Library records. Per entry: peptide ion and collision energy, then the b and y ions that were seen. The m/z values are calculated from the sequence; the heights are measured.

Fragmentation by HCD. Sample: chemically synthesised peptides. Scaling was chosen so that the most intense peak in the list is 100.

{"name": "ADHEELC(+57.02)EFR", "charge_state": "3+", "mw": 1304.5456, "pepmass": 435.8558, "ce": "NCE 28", "mzs": [161.597, 175.119, 187.071, 226.119, 291.611, 306.134, 322.187, 324.130, 348.153, 362.676, 451.230, 453.173, 560.248, 582.215, 611.261, 617.761, 695.299, 724.345, 855.330, 982.430], "intensities": [1, 15, 1, 1, 5, 20, 66, 9, 7, 4, 100, 17, 2, 90, 96, 3, 38, 5, 3, 1], "ann": ["y2(2+)", "y1", "b2", "y3(2+)", "b5(2+)", "y4(2+)", "y2", "b3", "b6(2+)", "y5(2+)", "y3", "b4", "y8(2+)", "b5", "y4", "y9(2+)", "b6", "y5", "b7", "y7"]}

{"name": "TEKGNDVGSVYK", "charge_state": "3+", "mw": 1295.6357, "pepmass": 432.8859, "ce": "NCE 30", "mzs": [147.113, 231.098, 248.642, 310.176, 323.146, 359.193, 409.245, 416.214, 496.277, 530.257, 533.780, 553.298, 598.301, 645.284, 652.366, 767.393, 938.458], "intensities": [26, 7, 2, 45, 23, 5, 8, 3, 11, 7, 8, 100, 4, 71, 5, 2, 3], "ann": ["y1", "b2", "y4(2+)", "y2", "b6(2+)", "b3", "y3", "b4", "y4", "b5", "y10(2+)", "y5", "y11(2+)", "b6", "y6", "y7", "y9"]}

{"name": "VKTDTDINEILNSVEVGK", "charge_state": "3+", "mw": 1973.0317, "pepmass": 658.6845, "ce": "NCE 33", "mzs": [147.113, 204.134, 303.203, 432.245, 508.748, 531.314, 618.346, 660.320, 715.380, 732.389, 773.404, 845.473, 873.941, 887.447, 1016.490], "intensities": [60, 24, 27, 31, 18, 12, 43, 17, 17, 88, 35, 100, 21, 25, 55], "ann": ["y1", "y2", "y3", "y4", "b9(2+)", "y5", "y6", "b6", "y13(2+)", "y7", "b7", "y8", "y16(2+)", "b8", "b9"]}

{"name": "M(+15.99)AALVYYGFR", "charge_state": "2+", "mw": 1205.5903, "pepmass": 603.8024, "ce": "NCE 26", "mzs": [175.119, 219.080, 290.117, 322.187, 379.209, 402.706, 403.201, 502.269, 542.272, 665.333, 705.336, 804.404, 828.396, 885.417, 917.488, 988.525, 1059.562], "intensities": [3, 83, 66, 3, 13, 1, 34, 17, 22, 5, 92, 100, 1, 1, 93, 64, 13], "ann": ["y1", "b2", "b3", "y2", "y3", "y6(2+)", "b4", "b5", "y4", "b6", "y5", "y6", "b7", "b8", "y7", "y8", "y9"]}

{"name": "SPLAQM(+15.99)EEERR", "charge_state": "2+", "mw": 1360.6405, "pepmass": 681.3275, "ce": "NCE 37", "mzs": [175.119, 185.092, 298.176, 331.220, 369.213, 460.263, 497.272, 589.305, 594.272, 637.812, 718.348, 773.350], "intensities": [100, 77, 64, 42, 47, 17, 14, 18, 7, 7, 11, 8], "ann": ["y1", "b2", "b3", "y2", "b4", "y3", "b5", "y4", "b10(2+)", "y10(2+)", "y5", "b7"]}

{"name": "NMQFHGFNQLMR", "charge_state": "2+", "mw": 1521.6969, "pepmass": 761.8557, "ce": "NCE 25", "mzs": [175.119, 246.091, 374.149, 419.243, 501.751, 521.218, 575.285, 639.314, 661.345, 704.834, 808.413, 865.435, 1002.494, 1149.562, 1277.621, 1408.661], "intensities": [25, 9, 38, 8, 16, 12, 8, 30, 13, 31, 12, 100, 75, 40, 9, 9], "ann": ["y1", "b2", "b3", "y3", "y8(2+)", "b4", "y9(2+)", "y10(2+)", "y5", "y11(2+)", "y6", "y7", "y8", "y9", "y10", "y11"]}

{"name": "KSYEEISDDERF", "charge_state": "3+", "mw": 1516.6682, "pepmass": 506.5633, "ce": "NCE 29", "mzs": [166.086, 216.134, 226.119, 283.632, 319.145, 322.187, 341.146, 379.198, 384.662, 419.203, 441.204, 451.230, 508.240, 566.257, 637.283, 676.802, 681.284, 750.367, 768.316, 837.399, 881.400, 952.426], "intensities": [6, 2, 1, 2, 2, 7, 5, 3, 16, 10, 3, 35, 12, 43, 100, 2, 49, 27, 92, 2, 4, 1], "ann": ["y1", "b2", "y3(2+)", "y4(2+)", "b5(2+)", "y2", "y5(2+)", "b3", "y6(2+)", "b7(2+)", "y7(2+)", "y3", "b4", "y4", "b5", "b11(2+)", "y5", "b6", "y6", "b7", "y7", "b8"]}

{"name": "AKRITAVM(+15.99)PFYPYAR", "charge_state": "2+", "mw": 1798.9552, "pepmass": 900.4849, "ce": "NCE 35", "mzs": [175.119, 200.139, 246.156, 356.240, 469.325, 506.272, 641.409, 669.336, 740.478, 887.513, 913.457, 1294.698], "intensities": [100, 17, 16, 61, 8, 46, 7, 14, 20, 14, 68, 12], "ann": ["y1", "b2", "y2", "b3", "b4", "y4", "b6", "y5", "b7", "b8", "y7", "b11"]}

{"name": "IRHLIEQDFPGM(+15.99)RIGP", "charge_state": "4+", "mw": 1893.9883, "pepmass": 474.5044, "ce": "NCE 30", "mzs": [116.071, 173.092, 260.671, 270.192, 317.213, 372.197, 381.735, 407.251, 442.277, 445.764, 503.277, 520.335, 576.812, 589.313, 633.419, 646.334, 743.387, 762.462, 1005.548], "intensities": [8, 7, 3, 5, 3, 44, 13, 6, 4, 20, 100, 17, 6, 8, 21, 29, 39, 10, 12], "ann": ["y1", "y2", "b4(2+)", "b2", "b5(2+)", "y7(2+)", "b6(2+)", "b3", "y4", "b7(2+)", "b8(2+)", "b4", "b9(2+)", "y5", "b5", "y6", "y7", "b6", "b8"]}

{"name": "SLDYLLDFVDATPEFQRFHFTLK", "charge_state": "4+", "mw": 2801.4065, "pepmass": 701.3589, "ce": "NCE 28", "mzs": [147.113, 201.123, 316.150, 479.214, 483.926, 592.298, 705.382, 725.385, 775.909, 811.428, 820.409, 868.941, 918.476, 967.477, 992.010, 1049.523, 1106.065, 1162.607, 1181.573], "intensities": [2, 16, 12, 6, 5, 8, 5, 46, 18, 24, 12, 100, 26, 8, 10, 20, 11, 3, 2], "ann": ["y1", "b2", "b3", "b4", "y11(3+)", "b5", "b6", "y11(2+)", "y12(2+)", "y13(2+)", "b7", "y14(2+)", "y15(2+)", "b8", "y16(2+)", "y17(2+)", "y18(2+)", "y19(2+)", "b10"]}

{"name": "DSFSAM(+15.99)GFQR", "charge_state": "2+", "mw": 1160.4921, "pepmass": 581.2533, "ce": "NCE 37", "mzs": [175.119, 203.066, 303.178, 327.655, 350.135, 363.174, 437.167, 450.246, 480.224, 507.267, 654.303, 725.340, 812.372, 959.440], "intensities": [48, 34, 24, 5, 9, 6, 5, 12, 4, 100, 54, 44, 86, 9], "ann": ["y1", "b2", "y2", "y5(2+)", "b3", "y6(2+)", "b4", "y3", "y8(2+)", "y4", "y5", "y6", "y7", "y8"]}

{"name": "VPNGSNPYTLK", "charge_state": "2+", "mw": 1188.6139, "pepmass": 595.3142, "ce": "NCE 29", "mzs": [147.113, 197.128, 260.197, 311.171, 361.245, 368.193, 455.225, 497.254, 545.780, 569.268, 621.361, 735.404, 822.436, 829.384, 879.457, 930.432, 993.500, 1090.553], "intensities": [6, 5, 4, 1, 4, 1, 1, 1, 100, 3, 11, 4, 4, 2, 17, 2, 28, 6], "ann": ["y1", "b2", "y2", "b3", "y3", "b4", "b5", "y9(2+)", "y10(2+)", "b6", "y5", "y6", "y7", "b8", "y8", "b9", "y9", "y10"]}

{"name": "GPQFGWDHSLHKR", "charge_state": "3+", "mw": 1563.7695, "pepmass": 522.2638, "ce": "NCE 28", "mzs": [155.081, 175.119, 283.140, 303.214, 389.228, 430.208, 440.273, 446.741, 487.230, 539.781, 553.357, 568.291, 631.789, 640.389, 641.826, 695.836, 705.855, 777.448], "intensities": [24, 11, 14, 3, 23, 9, 4, 6, 3, 8, 3, 61, 3, 7, 100, 3, 37, 4], "ann": ["b2", "y1", "b3", "y2", "y6(2+)", "b4", "y3", "y7(2+)", "b5", "y8(2+)", "y4", "y9(2+)", "b11(2+)", "y5", "y10(2+)", "b12(2+)", "y11(2+)", "y6"]}

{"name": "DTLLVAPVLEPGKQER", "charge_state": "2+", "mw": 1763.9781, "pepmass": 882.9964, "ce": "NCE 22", "mzs": [175.119, 217.082, 304.162, 330.166, 432.220, 443.250, 542.318, 576.822, 612.341, 613.356, 617.337, 661.875, 710.408, 714.389, 718.417, 774.959, 809.477, 825.483, 843.432, 922.561, 956.516, 1051.603, 1055.584, 1152.637, 1223.674, 1322.743], "intensities": [3, 2, 1, 26, 2, 63, 56, 35, 43, 58, 1, 19, 3, 31, 16, 7, 3, 15, 13, 4, 8, 6, 3, 100, 40, 10], "ann": ["y1", "b2", "y2", "b3", "y3", "b4", "b5", "y10(2+)", "y11(2+)", "b6", "y5", "y12(2+)", "b7", "y6", "y13(2+)", "y14(2+)", "b8", "y15(2+)", "y7", "b9", "y8", "b10", "y9", "y10", "y11", "y12"]}